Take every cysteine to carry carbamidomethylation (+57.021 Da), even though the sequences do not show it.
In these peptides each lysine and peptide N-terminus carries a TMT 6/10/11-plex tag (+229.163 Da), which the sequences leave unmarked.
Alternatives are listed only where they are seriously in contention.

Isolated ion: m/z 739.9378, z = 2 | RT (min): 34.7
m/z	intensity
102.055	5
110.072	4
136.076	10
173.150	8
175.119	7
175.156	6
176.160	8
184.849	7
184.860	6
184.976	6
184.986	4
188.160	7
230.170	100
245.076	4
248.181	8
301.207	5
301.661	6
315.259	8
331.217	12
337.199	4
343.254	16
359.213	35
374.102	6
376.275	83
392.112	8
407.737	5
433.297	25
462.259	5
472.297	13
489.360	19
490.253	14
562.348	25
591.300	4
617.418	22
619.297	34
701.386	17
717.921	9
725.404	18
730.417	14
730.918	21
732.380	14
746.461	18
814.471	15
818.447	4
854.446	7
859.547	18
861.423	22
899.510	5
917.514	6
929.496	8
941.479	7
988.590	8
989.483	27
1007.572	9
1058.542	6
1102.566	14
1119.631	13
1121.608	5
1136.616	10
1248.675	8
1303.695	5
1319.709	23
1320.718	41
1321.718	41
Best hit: IESGTTVWK
P(correct): 99%
Elemental formula: C62[13C]8H113N13[15N]2O19 | Mass error: +4.3 ppm | Intensity explained: 27% | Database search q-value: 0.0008 | Precursor neutral mass: 1477.861 Da
Peaks accounted for: imm(E) at 102.055 | intact tag at 230.170 | a1 at 315.259 | b1 at 343.254 | y1 at 376.275 | b2 at 472.297 | b6 at 818.447 | b7-H2O at 899.510 | b7 at 917.514 | y7 at 1007.572 | y8 at 1136.616
Another precursor seems to contribute: EMELEQIK (2+, m/z 739.42): y2 at 489.360 | b2 at 490.253 | y3 at 617.418 | b3 at 619.297 | b4 at 732.380 | y4 at 746.461 | y5 at 859.547 | b5 at 861.423 | y6 at 988.590 | b6 at 989.483 | b7 at 1102.566 | y7 at 1119.631

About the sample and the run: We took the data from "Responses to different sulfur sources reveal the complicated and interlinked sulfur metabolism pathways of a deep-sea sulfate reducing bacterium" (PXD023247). The sample comes from Oceanidesulfovibrio marinus. Experimental condition: run type: fraction series; strain: CS1; material: cells. Proteins were proteolysed with trypsin. These are HCD spectra acquired on Q Exactive Plus.